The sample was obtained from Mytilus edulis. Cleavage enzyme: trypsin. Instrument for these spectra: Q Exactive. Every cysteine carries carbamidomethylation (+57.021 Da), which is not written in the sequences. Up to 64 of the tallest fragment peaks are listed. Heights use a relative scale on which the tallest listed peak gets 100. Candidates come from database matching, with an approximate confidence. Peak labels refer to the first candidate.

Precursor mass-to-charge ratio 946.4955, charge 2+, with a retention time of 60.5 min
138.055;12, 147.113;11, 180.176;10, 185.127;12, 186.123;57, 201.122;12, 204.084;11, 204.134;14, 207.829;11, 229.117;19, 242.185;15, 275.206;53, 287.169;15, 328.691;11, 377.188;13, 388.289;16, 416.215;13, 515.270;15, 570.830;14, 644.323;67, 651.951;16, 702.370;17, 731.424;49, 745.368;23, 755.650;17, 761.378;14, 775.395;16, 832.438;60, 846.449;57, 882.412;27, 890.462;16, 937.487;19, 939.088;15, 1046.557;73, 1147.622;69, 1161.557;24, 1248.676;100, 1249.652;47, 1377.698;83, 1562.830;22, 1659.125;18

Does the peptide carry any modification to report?
Negative.

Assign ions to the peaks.
147.113: y1 +K
275.206: y2 +K
388.289: y3 +I
731.424: y6 +IDD
846.449: y7 +D
1046.557: y9 +TV
1147.622: y10 +T
1248.676: y11 +T
1377.698: y12 +E
1562.830: y14 +GK
832.438: y15²⁺ +T
229.117: b2 +ID
644.323: b6
745.368: b7 +T
1161.557: b11
515.270: y9-NH3²⁺
201.122: a2
937.487: precursor-H2O²⁺
186.123: internal GK
242.185: internal IK
287.169: internal TGK
416.215: internal TGKE

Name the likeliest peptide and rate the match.
1. IDTGKETTTVDIDDIKK	99%

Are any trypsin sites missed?
2: after K5 and K16.

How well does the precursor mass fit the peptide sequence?
The theoretical value, m/z 946.4966, yields a relative error of -1.1 ppm.